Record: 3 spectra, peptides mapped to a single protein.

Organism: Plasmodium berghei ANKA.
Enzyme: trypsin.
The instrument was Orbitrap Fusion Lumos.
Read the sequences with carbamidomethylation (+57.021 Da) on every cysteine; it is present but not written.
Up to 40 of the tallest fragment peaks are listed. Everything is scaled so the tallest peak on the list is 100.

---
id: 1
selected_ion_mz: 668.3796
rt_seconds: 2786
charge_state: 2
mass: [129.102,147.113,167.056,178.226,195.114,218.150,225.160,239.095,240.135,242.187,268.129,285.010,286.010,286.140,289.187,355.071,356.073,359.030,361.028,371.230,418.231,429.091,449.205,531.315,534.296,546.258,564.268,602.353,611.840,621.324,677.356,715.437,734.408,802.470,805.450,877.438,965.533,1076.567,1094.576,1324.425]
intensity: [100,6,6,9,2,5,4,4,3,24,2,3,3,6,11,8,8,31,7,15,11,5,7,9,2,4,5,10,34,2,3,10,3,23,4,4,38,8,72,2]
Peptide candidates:
#1 LKEYSLAIEAAK	very strong, 99%
Peak identities: {"y1-H2O": 129.10, "y1": 147.11, "y2": 218.15, "b2-NH3": 225.16, "b2": 242.19, "y3": 289.19, "b3": 371.23, "y4": 418.23, "y5": 531.32, "b4": 534.30, "y6": 602.35, "y11++": 611.84, "b5": 621.32, "y7": 715.44, "b6": 734.41, "y8": 802.47, "b7": 805.45, "y9": 965.53, "y10-H2O": 1076.57, "y10": 1094.58}

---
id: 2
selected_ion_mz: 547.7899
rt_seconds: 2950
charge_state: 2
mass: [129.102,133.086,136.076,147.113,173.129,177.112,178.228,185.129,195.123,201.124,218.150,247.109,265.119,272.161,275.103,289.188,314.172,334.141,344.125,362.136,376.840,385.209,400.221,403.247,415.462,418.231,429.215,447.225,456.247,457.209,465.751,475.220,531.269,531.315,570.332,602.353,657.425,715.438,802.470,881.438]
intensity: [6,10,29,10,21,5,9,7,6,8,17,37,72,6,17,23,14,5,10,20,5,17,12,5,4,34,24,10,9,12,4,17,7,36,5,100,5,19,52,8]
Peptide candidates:
#1 EYSLAIEAAK	very strong, 99%
Peak identities: {"y1-H2O": 129.10, "immonium Y": 136.08, "y1": 147.11, "int(LA)": 185.13, "y2-NH3": 201.12, "y2": 218.15, "a2": 265.12, "y3-NH3": 272.16, "b2-H2O": 275.10, "y3": 289.19, "int(AIE)": 314.17, "b3-H2O": 362.14, "int(AIEA)": 385.21, "y4-H2O": 400.22, "y4": 418.23, "b4-H2O": 475.22, "y5": 531.32, "y6": 602.35, "y7": 715.44, "y8": 802.47}

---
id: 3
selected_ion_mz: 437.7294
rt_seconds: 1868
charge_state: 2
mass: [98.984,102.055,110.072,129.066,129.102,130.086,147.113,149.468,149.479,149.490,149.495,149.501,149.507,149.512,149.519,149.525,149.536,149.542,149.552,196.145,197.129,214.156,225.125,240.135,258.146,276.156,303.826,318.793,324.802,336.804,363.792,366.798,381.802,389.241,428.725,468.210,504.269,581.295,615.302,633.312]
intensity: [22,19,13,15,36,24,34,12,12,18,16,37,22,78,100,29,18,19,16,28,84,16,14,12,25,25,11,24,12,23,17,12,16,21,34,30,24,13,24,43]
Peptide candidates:
#1 QIEDIEK	very strong, 99%
Peak identities: {"immonium E": 102.06, "y1-H2O": 129.10, "y1-NH3": 130.09, "y1": 147.11, "a2": 214.16, "b2-NH3": 225.13, "y2-H2O": 258.15, "y2": 276.16, "y3": 389.24, "prec-H2O++": 428.73, "b4-H2O": 468.21, "y4": 504.27, "b5-H2O": 581.30, "y5-H2O": 615.30, "y5": 633.31}

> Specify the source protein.
Clathrin heavy chain (PBANKA_1434700, A0A509ARS1).